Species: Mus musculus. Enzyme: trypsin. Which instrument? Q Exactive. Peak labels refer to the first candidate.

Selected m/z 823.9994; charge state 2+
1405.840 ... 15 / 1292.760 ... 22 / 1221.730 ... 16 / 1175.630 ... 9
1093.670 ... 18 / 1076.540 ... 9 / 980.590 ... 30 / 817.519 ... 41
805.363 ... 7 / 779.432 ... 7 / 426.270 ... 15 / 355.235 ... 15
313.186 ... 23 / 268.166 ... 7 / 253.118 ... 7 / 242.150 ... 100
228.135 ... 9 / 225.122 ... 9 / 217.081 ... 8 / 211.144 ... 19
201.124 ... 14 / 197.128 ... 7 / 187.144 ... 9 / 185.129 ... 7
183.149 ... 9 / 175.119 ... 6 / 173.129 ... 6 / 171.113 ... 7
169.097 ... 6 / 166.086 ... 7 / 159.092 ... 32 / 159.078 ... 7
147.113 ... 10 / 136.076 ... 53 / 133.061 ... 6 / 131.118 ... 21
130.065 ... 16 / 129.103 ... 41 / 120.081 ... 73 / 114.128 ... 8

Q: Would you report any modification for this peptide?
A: No modifications to list.

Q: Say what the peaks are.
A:
147.113  y1 +K
817.519  y7
980.590  y8 +Y
1093.670  y9 +L
1221.730  y10 +Q
1292.760  y11 +A
1405.840  y12 +I
242.150  b2 +LQ
355.235  b3 +I
426.270  b4 +A
129.103  y1-H2O
225.122  b2-NH3
173.129  int IS-CO
183.149  int PI-CO
185.129  int IA
201.124  int IS
211.144  int PI
313.186  int QIA
120.081  imm F
136.076  imm Y

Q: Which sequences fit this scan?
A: LQIAQLYPISIFIK
Reliability: 0.99